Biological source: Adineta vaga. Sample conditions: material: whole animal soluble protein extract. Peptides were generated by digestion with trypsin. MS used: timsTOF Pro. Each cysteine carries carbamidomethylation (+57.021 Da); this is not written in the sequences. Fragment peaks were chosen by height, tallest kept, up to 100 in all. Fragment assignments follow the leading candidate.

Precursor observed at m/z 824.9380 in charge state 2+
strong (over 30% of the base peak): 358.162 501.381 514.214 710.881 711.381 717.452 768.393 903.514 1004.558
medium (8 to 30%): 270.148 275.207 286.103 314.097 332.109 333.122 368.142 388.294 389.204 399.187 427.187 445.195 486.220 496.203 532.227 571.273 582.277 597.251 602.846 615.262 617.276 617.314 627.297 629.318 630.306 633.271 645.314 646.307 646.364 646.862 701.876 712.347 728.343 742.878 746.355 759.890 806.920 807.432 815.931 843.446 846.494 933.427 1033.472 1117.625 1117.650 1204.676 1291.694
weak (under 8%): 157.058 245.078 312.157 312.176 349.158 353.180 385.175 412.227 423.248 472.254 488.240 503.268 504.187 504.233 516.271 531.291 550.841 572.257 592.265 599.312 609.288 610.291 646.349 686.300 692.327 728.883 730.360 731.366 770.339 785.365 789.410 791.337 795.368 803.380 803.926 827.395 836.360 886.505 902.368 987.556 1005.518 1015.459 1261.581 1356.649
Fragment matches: 275.207 [y2 +KK] | 388.294 [y3 +I] | 501.381 [y4 +L] | 717.452 [y6 +TD] | 846.494 [y7 +E] | 903.514 [y8 +G] | 1004.558 [y9 +T] | 1117.650 [y10 +L] | 1204.676 [y11 +S] | 602.846 [y11++] | 1291.694 [y12 +S] | 646.364 [y12++] | 710.881 [y13++ +E] | 768.393 [y14++ +D] | 358.162 [b3 +IDE] | 445.195 [b4 +S] | 532.227 [b5 +S] | 645.314 [b6 +L] | 746.355 [b7 +T] | 803.380 [b8 +G] | 1033.472 [b10 +ET] | 1261.581 [b12 +DL] | 701.876 [y13-H2O++] | 759.890 [y14-NH3++] | 427.187 [b4-H2O] | 514.214 [b5-H2O] | 627.297 [b6-H2O] | 728.343 [b7-H2O] | 785.365 [b8-H2O] | 1015.459 [b10-H2O] | 1356.649 [b13-H2O] | 742.878 [b14-H2O++] | 504.233 [a5] | 617.314 [a6] | 815.931 [parent-H2O++] | 245.078 [internal-DE] | 314.097 [internal-DES-H2O] | 332.109 [internal-DES] | 389.204 [internal-SSLT] | 711.381 [y13++ isotope]
Leading candidate: IDESSLTGETDLIKK 0.65; IDESSITGETDLIKK 0.35
Observed mass: 1647.861 Da